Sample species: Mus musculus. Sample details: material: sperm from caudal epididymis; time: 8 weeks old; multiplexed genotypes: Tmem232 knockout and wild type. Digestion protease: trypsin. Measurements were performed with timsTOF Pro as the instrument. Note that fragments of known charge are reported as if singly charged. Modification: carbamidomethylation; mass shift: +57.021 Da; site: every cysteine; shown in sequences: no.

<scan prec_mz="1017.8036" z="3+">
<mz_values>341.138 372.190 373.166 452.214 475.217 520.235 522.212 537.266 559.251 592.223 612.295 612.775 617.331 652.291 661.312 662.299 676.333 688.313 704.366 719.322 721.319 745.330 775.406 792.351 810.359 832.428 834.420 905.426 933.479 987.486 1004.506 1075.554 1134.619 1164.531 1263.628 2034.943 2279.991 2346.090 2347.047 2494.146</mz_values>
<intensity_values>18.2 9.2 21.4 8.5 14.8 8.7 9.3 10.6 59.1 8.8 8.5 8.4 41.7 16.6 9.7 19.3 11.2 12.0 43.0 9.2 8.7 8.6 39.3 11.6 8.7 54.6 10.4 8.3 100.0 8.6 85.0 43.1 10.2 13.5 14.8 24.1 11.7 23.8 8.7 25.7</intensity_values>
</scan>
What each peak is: {"373.166": "b4", "537.266": "internal PVDPGA", "559.251": "b5", "617.331": "y6", "688.313": "b6-H2O", "704.366": "y7", "775.406": "y8", "832.428": "y9", "905.426": "y19(2+)", "933.479": "y10", "987.486": "y11-NH3", "1004.506": "y11", "1075.554": "y12", "1164.531": "y25-H2O(2+)", "1263.628": "y14", "2034.943": "y22", "2346.090": "y25"}
Sequences that fit:
1) DSGLWFPVDPGADASLCGMAATGASGTNAVR | probable
Mods: only the fixed ones
Elemental formula: C129H199N37O45S2
Precursor mass error: +0.9 ppm
Explained intensity: 69%
Backbone bonds with an ion: 13 of 30
Species: Mus musculus
Neutral mass: 3050.389 Da